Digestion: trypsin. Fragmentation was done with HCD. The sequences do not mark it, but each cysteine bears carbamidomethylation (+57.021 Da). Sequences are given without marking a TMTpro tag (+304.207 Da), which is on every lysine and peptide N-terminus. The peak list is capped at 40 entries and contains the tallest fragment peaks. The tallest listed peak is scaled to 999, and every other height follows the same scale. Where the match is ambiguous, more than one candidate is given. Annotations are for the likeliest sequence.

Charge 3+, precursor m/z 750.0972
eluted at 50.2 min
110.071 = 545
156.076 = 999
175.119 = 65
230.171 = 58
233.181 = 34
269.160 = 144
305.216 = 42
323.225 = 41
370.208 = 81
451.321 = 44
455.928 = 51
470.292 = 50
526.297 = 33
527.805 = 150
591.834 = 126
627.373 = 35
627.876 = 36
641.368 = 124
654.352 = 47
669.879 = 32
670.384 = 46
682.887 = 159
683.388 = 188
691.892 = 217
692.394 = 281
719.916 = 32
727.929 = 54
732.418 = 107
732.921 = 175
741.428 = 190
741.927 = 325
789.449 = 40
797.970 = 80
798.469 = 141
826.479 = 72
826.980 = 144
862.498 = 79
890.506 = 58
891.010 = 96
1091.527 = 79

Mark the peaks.
m/z 156.076: y1+ +H
m/z 269.160: y2+ +L
m/z 370.208: y3+ +T
m/z 526.297: y5+ +GV
m/z 654.352: y7+ +GA
m/z 470.292: b3++ +SKD
m/z 527.805: b4++ +D
m/z 591.834: b5++ +Q
m/z 641.368: b6++ +V
m/z 691.892: b7++ +T
m/z 741.428: b8++ +V
m/z 797.970: b9++ +I
m/z 826.479: b10++ +G
m/z 890.506: b12++ +AG
m/z 682.887: b7-H2O++
m/z 732.418: b8-H2O++
m/z 789.449: b9-NH3++
m/z 110.071: immonium H
m/z 305.216: whole tag
m/z 683.388: b7-H2O++ iso1
m/z 692.394: b7++ iso1
m/z 732.921: b8-H2O++ iso1
m/z 741.927: b8++ iso1
m/z 798.469: b9++ iso1
m/z 891.010: b12++ iso1

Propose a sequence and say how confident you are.
1. SKDDQVTVIGAGVTLH (prob. 99%)

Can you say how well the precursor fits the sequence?
Referenced to the computed m/z of 750.0979, the error is -1.0 ppm.

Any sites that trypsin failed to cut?
1 missed, following K2.

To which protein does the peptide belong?
Transketolase (TKT, P29401), residues 498 to 513.

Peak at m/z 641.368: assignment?
m/z 641.368 = b6++; the first 6 residues (SKDDQV), charge 2+.